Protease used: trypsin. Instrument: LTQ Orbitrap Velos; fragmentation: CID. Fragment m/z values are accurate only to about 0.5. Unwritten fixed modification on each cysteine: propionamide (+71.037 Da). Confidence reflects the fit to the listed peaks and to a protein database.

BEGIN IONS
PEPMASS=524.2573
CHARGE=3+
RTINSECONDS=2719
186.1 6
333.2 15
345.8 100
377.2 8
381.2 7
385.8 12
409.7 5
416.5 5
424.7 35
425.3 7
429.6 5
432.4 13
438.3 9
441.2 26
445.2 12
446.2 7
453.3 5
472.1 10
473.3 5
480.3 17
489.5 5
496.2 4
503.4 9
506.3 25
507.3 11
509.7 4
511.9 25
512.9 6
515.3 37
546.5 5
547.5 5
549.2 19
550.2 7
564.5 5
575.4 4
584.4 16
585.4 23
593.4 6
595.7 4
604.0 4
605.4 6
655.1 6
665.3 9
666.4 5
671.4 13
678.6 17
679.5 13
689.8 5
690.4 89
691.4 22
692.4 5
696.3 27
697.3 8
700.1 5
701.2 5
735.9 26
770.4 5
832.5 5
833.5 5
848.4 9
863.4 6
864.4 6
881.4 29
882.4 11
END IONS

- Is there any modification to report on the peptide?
  Yes. Present: oxidation on M13.

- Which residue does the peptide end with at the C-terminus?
  Lysine [K].

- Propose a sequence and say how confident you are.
  FDQSAFGQPIVSM[Oxidation]K (secure, 99%)

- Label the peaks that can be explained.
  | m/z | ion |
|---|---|
| 345.8 | y6++ |
| 377.2 | b7++ |
| 381.2 | y3 |
| 409.7 | y7++ |
| 432.4 | b8-H2O++ |
| 438.3 | y8++ |
| 441.2 | b8++ |
| 480.3 | y4 |
| 511.9 | y9++ |
| 549.2 | b5 |
| 550.2 | b5 iso1 |
| 575.4 | y5-H2O |
| 593.4 | y5 |
| 690.4 | y6 |
| 691.4 | y6 iso1 |
| 696.3 | b6 |
| 697.3 | b6 iso1 |
| 881.4 | b8 |
| 882.4 | b8 iso1 |